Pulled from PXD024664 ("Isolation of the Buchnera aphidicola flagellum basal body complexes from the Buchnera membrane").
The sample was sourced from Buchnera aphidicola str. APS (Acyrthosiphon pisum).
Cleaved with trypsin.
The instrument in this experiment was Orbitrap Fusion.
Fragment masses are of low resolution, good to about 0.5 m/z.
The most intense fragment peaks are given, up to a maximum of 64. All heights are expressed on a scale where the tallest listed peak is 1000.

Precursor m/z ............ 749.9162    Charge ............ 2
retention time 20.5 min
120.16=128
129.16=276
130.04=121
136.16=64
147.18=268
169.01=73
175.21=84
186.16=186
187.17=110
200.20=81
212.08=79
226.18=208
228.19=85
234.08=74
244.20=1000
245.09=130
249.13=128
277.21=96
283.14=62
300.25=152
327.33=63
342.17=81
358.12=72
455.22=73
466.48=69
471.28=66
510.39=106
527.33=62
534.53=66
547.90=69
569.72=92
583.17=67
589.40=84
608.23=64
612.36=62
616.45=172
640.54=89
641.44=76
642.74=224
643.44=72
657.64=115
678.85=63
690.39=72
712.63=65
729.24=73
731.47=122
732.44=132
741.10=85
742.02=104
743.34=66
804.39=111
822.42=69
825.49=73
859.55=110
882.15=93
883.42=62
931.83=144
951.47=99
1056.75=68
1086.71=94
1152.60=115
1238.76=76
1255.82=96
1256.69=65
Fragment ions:
129.16,y1-H2O
147.18,y1
169.01,b2-NH3
186.16,b2
226.18,y2-H2O
244.20,y2
283.14,b3-NH3
300.25,b3
510.39,b5-NH3
527.33,b5
612.36,a6
616.45,y6
640.54,b6
657.64,y12++
731.47,y7
741.10,parent-H2O++
859.55,y8
883.42,b8
1086.71,y10
1238.76,b12-NH3
1255.82,b12
1256.69,b12 13C
Match: GQNLNIKDATTVPK
Confidence: 0.99
Mods: none
Chemical formula: C64H111N19O22
Precursor error: +1.8 ppm
Intensity explained: 48%
Backbone bonds with an ion: 9 of 13
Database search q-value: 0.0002
From protein: Porin-like protein BU359 (BU359, P57440)
Location: 313-326
Stretches of unproven order: G1-Q2, A9-V12